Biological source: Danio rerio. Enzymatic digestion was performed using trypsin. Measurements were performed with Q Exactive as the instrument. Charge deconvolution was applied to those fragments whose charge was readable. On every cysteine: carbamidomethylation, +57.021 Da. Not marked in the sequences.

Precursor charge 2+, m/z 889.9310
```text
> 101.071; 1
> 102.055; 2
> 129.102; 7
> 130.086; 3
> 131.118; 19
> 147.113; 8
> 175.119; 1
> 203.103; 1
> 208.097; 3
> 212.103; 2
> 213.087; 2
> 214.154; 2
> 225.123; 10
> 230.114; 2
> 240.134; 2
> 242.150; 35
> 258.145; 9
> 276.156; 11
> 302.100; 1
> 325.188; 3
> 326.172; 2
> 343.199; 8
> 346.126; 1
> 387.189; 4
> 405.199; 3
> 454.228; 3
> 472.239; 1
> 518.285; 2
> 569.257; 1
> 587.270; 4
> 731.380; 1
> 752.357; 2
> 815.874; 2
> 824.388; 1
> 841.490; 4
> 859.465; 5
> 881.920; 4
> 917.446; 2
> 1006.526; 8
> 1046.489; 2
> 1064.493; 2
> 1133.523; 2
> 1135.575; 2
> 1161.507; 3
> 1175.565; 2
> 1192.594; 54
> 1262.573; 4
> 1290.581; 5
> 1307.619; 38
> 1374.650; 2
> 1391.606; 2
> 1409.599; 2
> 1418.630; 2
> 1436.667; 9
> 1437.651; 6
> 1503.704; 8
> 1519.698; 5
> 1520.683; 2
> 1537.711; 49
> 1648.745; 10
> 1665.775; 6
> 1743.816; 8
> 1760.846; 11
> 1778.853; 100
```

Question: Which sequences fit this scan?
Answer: LQTEN[Deamidated]GEFGRQLEEK
Certainty: very high

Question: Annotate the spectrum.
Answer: imm Q at 101.071; imm E at 102.055; y1-H2O at 129.102; y1-NH3 at 130.086; y1 at 147.113; internal QT-H2O at 212.103; a2 at 214.154; b2-NH3 at 225.123; internal QT at 230.114; b2 at 242.150; y2-H2O at 258.145; y2 at 276.156; internal EN[Deamidated]G at 302.100; b3-H2O at 325.188; b3-NH3 at 326.172; b3 at 343.199; internal TEN[Deamidated] at 346.126; y3-H2O at 387.189; y3 at 405.199; b4-H2O at 454.228; b4 at 472.239; y4 at 518.285; b5-H2O at 569.257; b5 at 587.270; b13 2+ at 752.357; y14-H2O 2+ at 824.388; y7 at 859.465; y8 at 1006.526; b10 at 1133.523; y9 at 1135.575; y10-NH3 at 1175.565; y10 at 1192.594; y11-NH3 at 1290.581; y11 at 1307.619; b12 at 1374.650; y12 at 1436.667; b13 at 1503.704; y13-H2O at 1519.698; y13-NH3 at 1520.683; y13 at 1537.711; y14-NH3 at 1648.745; y14 at 1665.775; prec at 1778.853

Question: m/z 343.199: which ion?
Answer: The signal at m/z 343.199 corresponds to b3, namely the first 3 residues (LQT), charge 1+.

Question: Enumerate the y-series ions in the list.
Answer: y1, y2, y3, y4, y7, y8, y9, y10, y11, y12, y13 and y14.

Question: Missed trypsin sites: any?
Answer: Total missed: 1 (after R10).

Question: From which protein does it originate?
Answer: Myosin heavy chain, fast skeletal muscle (myhz1.3, B8A569), residues 1282 to 1296; the same sequence is also encoded elsewhere (other genes: 5).